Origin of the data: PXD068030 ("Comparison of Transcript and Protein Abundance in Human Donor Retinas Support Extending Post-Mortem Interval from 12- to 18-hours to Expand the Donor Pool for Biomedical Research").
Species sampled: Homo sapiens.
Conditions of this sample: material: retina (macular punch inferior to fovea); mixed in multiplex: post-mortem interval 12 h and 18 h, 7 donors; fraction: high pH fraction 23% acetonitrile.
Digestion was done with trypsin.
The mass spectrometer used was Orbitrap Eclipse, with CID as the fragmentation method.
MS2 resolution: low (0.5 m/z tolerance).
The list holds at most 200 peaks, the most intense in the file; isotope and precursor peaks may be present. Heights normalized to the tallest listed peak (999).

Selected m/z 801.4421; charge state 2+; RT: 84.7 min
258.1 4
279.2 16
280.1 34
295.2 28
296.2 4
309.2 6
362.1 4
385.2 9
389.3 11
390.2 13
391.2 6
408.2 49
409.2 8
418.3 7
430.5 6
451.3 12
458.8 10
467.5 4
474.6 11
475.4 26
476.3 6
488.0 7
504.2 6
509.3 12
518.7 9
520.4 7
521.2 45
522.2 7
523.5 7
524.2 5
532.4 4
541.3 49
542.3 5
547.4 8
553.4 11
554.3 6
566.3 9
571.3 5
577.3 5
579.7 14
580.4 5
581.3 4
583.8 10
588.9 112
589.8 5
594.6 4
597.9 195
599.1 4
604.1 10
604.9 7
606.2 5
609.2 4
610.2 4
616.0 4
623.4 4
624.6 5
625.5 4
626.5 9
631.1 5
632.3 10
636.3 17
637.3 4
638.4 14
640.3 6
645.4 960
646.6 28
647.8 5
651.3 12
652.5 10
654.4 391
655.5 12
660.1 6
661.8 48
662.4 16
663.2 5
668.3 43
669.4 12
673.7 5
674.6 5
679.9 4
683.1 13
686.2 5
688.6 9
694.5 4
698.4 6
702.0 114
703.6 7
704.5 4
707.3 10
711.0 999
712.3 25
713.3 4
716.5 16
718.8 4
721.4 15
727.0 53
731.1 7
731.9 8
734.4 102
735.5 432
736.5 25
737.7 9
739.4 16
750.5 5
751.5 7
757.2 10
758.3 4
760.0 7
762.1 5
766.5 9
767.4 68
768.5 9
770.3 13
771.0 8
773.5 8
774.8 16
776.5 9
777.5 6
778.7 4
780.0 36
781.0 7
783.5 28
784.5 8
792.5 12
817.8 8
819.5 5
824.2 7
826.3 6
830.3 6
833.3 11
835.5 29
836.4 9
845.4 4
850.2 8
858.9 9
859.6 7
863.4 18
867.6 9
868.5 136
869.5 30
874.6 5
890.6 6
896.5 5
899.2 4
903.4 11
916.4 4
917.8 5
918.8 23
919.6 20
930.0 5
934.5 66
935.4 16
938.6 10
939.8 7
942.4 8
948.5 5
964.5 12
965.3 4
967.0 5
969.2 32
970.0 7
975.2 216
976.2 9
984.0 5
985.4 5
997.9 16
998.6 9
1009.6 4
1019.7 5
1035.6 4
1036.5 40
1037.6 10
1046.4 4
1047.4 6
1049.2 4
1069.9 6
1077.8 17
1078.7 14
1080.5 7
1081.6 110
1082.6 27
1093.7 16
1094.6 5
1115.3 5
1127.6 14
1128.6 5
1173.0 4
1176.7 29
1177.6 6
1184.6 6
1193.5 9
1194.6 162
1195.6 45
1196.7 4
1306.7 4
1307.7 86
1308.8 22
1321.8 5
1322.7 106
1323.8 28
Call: [TMTpro]-GIYETPAGTILY (90%)
Modifications: a TMTpro tag on the N-terminus
Elemental formula: C69[13C]7H117N13[15N]2O22
Calculated mass: 1600.8673 Da
Mass error: +1.5 ppm
Source protein: Argininosuccinate synthase (ASS1, P00966)
Protein positions: 280-291
Taxon: Homo sapiens
Cleavage: one end was not made by the enzyme
Order not shown by the fragments: G1-I2, Y3-E4, P6-A7, G8-T9, L11-Y12
Fragment assignments: 295.2 is y2 +LY | 408.2 is y3 +I | 734.4 is y7 | 835.5 is y8 +T | 475.4 is b2 +[TMTpro]-GI | 767.4 is b4 +YE | 868.5 is b5 +T | 1036.5 is b7 +PA | 1194.6 is b9 +GT | 1307.7 is b10 +I | 1176.7 is b9-H2O | 409.2 is y3 M+1 | 476.3 is b2 M+1 | 768.5 is b4 M+1 | 836.4 is y8 M+1 | 869.5 is b5 M+1 | 1037.6 is b7 M+1 | 1177.6 is b9-H2O M+1 | 1195.6 is b9 M+1 | 1308.8 is b10 M+1